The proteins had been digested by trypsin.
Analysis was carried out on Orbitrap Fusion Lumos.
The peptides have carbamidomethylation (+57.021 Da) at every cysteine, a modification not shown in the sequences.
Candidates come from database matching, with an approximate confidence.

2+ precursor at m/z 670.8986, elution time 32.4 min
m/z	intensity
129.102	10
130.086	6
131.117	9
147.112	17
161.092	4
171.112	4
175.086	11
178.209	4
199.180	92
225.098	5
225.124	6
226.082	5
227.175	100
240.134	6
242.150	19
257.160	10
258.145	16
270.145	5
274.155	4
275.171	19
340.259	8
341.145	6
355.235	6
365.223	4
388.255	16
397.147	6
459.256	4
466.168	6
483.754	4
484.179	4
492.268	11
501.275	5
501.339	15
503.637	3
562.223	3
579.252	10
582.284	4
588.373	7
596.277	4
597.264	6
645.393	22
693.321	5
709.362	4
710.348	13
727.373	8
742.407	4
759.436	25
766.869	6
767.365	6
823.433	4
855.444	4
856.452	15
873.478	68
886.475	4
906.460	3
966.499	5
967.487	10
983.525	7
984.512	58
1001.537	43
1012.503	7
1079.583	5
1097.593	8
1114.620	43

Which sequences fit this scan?
LLIQNNGSLLQK, probability 99%

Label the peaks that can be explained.
- b2, 227.18
- a2, 199.18
- y8, 873.48
- y9-NH3, 984.51
- y9, 1001.54
- y10, 1114.62
- y7, 759.44
- y6, 645.39
- y2, 275.17
- internal-IQ, 242.15
- y1, 147.11
- y3, 388.26
- y2-NH3, 258.15
- y4, 501.34
- y8-NH3, 856.45
- y9-H2O++, 492.27
- y1-H2O, 129.10
- y2-H2O, 257.16
- y10-NH3, 1097.59
- b3, 340.26
- y5, 588.37
- y9-H2O, 983.53
- y1-NH3, 130.09
- internal-LIQ, 355.24
- y9++, 501.28
- y7-NH3, 742.41
- b8-NH3, 823.43

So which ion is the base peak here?
At m/z 227.175 the ion is b2, which denotes the first 2 residues (LL), charge 1+.